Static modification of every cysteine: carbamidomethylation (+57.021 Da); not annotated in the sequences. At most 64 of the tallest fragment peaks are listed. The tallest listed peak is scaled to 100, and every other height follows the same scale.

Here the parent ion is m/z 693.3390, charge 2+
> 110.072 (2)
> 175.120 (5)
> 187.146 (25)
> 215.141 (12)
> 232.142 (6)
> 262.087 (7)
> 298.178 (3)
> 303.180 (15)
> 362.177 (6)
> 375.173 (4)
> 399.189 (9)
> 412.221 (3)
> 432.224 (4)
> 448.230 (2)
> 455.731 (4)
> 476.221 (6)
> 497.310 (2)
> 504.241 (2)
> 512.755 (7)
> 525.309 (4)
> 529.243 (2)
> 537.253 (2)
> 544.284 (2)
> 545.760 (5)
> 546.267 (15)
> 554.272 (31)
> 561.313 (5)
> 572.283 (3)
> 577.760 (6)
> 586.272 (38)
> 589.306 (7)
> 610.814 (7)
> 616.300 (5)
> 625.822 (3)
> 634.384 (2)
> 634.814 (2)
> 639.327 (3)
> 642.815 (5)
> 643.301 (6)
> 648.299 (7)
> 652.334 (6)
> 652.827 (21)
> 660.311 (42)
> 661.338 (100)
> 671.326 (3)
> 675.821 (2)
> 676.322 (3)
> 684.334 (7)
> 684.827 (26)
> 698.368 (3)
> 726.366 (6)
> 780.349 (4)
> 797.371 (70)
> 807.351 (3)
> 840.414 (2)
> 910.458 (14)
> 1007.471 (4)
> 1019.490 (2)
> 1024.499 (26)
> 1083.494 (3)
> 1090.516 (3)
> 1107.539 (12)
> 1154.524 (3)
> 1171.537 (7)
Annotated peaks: H immonium (110.072), y1 (175.120), a2 (187.146), b2 (215.141), y2 (232.142), int M[Oxidation]N (262.087), b3-CH4SO (298.178), y3 (303.180), b3 (362.177), int LM[Oxidation]N (375.173), y7++ (399.189), b4-CH4SO (412.221), y4 (432.224), y8++ (455.731), b4 (476.221), y9-NH3++ (504.241), y9++ (512.755), b5-CH4SO (525.309), y5-NH3 (529.243), y5 (546.267), y10-CH4SO++ (554.272), a5 (561.313), b5-NH3 (572.283), y10++ (586.272), b5 (589.306), y11-CH4SO++ (610.814), y11++ (642.815), y6 (660.311), p-CH4SO++ (661.338), p-H2O++ (684.334), p-NH3++ (684.827), a6 (698.368), b6 (726.366), y7-NH3 (780.349), y7 (797.371), b7 (840.414), y8 (910.458), y9-NH3 (1007.471), y9 (1024.499), b9 (1083.494), y10-CH4SO (1107.539), b10 (1154.524), y10 (1171.537)
Leading candidate: TLM[Oxidation]NLHNNEAGR (high, 99%)
Theoretical neutral mass: 1384.6517 Da | Cleavages seen: 11 of 11 | Organism: Homo sapiens | Precursor neutral mass: 1384.663 Da

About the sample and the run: Taxon: Homo sapiens. Digestion enzyme: trypsin. Fragmented using HCD.